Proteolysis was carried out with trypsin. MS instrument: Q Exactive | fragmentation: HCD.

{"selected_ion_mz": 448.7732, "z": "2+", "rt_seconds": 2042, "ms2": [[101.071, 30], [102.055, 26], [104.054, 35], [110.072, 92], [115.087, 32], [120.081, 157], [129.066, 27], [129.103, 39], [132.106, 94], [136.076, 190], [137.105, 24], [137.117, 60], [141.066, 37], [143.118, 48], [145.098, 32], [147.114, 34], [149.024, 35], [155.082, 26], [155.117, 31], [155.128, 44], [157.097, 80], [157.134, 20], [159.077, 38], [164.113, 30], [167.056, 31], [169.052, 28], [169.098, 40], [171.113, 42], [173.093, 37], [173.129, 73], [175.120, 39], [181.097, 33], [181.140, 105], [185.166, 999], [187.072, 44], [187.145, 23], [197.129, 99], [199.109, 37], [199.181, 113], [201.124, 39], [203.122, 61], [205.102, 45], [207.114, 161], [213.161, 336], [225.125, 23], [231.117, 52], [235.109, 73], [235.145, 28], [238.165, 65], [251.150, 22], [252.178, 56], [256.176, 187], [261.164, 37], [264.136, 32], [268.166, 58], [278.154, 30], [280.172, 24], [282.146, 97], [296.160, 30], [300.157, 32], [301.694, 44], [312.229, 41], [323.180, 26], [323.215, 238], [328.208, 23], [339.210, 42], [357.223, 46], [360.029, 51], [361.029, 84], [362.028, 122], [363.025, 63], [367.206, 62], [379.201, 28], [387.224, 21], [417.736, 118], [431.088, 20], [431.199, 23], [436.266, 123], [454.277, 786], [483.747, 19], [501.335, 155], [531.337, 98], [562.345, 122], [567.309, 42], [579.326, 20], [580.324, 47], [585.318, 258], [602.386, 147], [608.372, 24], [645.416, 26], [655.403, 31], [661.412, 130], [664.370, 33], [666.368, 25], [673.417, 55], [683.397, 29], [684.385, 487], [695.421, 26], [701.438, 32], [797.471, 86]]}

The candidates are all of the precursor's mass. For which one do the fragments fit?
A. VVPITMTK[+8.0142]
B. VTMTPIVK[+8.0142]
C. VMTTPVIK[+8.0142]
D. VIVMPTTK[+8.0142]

D. Matched fragment ions of the b and y series: 3 for A, 3 for B, 3 for C and 9 for D.

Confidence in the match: 0.99
What each peak is: y1 = 155.13, y2 = 256.18, y3 = 357.22, y4 = 454.28, y5 = 585.32, y6 = 684.39, y7 = 797.47, b2 = 213.16, b3 = 312.23, y1-18 = 137.12, y2-18 = 238.17, y3-18 = 339.21, y4-18 = 436.27, y5-18 = 567.31, a2 = 185.17, internal-PT-28 = 171.11, internal-PT-18 = 181.10, internal-PT = 199.11, internal-VM-28 = 203.12, internal-VM = 231.12, internal-PTT-18 = 282.15, internal-PTT = 300.16, internal-MPTT = 431.20, imm(M) = 104.05